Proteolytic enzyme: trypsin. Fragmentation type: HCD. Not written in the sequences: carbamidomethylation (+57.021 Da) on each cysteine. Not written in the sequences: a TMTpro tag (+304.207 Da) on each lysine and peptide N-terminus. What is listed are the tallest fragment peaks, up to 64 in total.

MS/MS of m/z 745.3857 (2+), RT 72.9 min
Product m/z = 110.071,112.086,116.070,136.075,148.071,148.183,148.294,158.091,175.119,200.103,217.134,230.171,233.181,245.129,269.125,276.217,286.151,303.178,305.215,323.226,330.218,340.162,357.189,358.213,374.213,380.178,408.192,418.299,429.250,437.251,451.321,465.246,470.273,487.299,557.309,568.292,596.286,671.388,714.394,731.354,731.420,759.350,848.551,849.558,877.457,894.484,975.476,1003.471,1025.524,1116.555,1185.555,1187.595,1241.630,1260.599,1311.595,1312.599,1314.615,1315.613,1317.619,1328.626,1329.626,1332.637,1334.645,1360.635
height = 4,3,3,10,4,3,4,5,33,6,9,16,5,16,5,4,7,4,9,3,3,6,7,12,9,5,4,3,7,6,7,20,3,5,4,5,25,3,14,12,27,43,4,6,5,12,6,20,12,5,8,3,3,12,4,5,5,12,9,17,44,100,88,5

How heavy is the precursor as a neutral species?
1488.757 Da [(m/z − 1.00728) × 2].

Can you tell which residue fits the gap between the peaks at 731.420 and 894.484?
The observed gap, 163.064, agrees with the residue mass of tyrosine (Y), 163.063.

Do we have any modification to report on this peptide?
Modifications to report: none.

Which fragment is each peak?
y1 175.12; y2 303.18; y3 374.21; y4 487.30; y6 731.42; y7 894.48; y8 1025.52; b1 465.25; b2 596.29; b3 759.35; b5 1003.47; b6 1116.56; b7 1187.60; y1-NH3 158.09; y2-NH3 286.15; y3-NH3 357.19; y4-NH3 470.27; y6-NH3 714.39; y7-NH3 877.46; a1 437.25; a2 568.29; a3 731.35; a5 975.48; int. PFI 358.21; int. YPF 408.19; int. PFIA 429.25; int. PFIAQ 557.31; imm. R-NH3 112.09; imm. Y 136.08; whole tag 305.22

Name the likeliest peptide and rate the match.
CMYPFIAQR
Estimated probability: 99%

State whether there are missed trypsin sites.
No, none.